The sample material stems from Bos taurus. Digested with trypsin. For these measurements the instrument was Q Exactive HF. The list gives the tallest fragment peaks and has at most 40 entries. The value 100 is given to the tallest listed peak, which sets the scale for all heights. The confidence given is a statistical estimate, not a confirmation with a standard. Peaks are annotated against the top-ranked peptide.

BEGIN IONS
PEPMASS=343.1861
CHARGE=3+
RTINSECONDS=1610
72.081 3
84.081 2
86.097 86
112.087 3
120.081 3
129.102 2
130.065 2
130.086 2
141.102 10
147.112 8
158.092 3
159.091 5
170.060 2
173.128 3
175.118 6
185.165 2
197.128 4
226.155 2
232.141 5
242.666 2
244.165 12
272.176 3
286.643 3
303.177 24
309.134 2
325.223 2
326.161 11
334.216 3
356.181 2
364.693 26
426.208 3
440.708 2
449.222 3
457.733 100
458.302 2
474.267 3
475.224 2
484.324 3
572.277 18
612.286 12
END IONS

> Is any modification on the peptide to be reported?
None.

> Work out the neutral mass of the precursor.
The calculation (m/z − 1.00728) × 3 returns 1026.536 Da.

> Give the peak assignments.
457.733: y8++, 86.097: Imm-L/I, 364.693: y7++, 303.177: y3+, 572.277: y6+, 175.118: y1+, 159.091: Imm-W, 232.141: y2+, 272.176: a2+, 449.222: y8-NH3++, 112.087: Imm-R-NH3, 426.208: internal RPGD, 158.092: y1-NH3+, 286.643: y6++, 356.181: y7-NH3++, 475.224: y5+

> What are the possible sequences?
1. LWRPGDAGR - 0.99

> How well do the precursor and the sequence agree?
Taking 343.1859 as the calculated m/z, the error equals +0.5 ppm.

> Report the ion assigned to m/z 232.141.
m/z 232.141 is identified as y2+, representing the last 2 residues (GR), charge 1+.

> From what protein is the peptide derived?
Protein amnionless (AMN, F1MQD9), residues 117 to 125.

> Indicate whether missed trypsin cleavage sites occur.
Missed cleavages: none.